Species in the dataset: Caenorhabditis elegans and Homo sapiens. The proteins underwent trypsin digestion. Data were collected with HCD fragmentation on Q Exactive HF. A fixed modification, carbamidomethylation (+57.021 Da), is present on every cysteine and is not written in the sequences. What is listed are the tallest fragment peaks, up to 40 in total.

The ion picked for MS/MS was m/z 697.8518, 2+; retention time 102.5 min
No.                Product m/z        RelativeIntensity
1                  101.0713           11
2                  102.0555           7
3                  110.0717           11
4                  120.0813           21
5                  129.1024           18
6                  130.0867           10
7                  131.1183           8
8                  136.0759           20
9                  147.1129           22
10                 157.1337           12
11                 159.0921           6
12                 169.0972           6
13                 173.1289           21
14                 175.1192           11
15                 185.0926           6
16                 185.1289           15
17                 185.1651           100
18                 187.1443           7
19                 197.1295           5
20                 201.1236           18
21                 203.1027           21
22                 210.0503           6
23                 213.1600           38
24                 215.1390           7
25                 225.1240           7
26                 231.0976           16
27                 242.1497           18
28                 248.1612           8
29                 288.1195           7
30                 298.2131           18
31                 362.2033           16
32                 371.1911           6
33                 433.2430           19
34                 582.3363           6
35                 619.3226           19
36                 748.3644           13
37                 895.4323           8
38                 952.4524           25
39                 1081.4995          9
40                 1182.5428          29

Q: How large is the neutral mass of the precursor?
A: Subtract 1.00728 from the m/z and multiply the result by 2: 1393.689 Da.

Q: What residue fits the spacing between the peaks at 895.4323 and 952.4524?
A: Gap: 57.0201 | Match: glycine (G) | Residue mass: 57.0215

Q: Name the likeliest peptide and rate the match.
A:
#1 IVTEGFEWANTK | 99%

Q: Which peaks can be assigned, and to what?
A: a2 (185.1651) | b2 (213.1600) | y10 (1182.5428) | y8 (952.4524) | y1 (147.1129) | int. VT-CO (173.1289) | int. TE-CO (203.1027) | imm. F (120.0813) | y5 (619.3226) | y4 (433.2430) | int. VT (201.1236) | y1-H2O (129.1024) | int. TE (231.0976) | y3 (362.2033) | y6 (748.3644) | y1-NH3 (130.0867) | y9 (1081.4995) | y2 (248.1612) | y7 (895.4323) | imm. E (102.0555) | int. TEG (288.1195) | imm. W (159.0921)

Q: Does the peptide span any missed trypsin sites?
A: None were missed.

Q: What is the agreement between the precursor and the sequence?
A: The expected m/z is 697.8512, making the error +0.9 ppm.